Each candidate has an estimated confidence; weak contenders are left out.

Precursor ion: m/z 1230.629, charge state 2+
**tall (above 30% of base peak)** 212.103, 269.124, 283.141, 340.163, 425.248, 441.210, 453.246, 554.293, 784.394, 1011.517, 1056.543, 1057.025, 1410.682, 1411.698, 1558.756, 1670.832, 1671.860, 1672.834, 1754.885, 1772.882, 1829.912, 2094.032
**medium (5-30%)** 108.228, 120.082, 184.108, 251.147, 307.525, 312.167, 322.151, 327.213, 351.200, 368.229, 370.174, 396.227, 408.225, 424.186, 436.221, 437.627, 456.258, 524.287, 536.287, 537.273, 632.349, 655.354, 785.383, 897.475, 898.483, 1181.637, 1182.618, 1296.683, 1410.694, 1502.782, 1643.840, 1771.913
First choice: RAVEQAELNGLNDFLTGPNAIAF
Match confidence: confident
Modifications: none | Monoisotopic mass: 2459.2445 Da | Share of listed intensity explained: 42% | Cleavages seen: 11 of 22 | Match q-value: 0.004 | Source protein: Large ribosomal subunit protein uL10 (rplJ, P42923) | Residues: 62-84 | Organism: Bacillus subtilis | Measured neutral mass: 2459.243 Da | Cleavage: one end was not made by the enzyme | Residues whose order the peaks leave open: R1-V3, Q5-A6, G10-L11, N12-D13, F14-L15, P18-F23
Peak identities:
120.082  F immonium
269.124  GPN internal
283.141  PNA internal
327.213  b3
340.163  GPNA internal
370.174  TGPN internal
456.258  b4
632.349  y6
655.354  b6
784.394  b7
897.475  b8
898.483  b8 13C
1011.517  b9
1181.637  b11
1410.694  b13
1411.698  b13 13C
1670.832  b15
1754.885  b16-NH3
1771.913  b16
2094.032  b20-NH3

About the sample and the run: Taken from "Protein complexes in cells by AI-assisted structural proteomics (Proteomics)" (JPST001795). The sample comes from Bacillus subtilis subsp. subtilis str. 168. Experimental condition: strain: 168. The peptides come from proteins digested with trypsin. The data come from Q Exactive.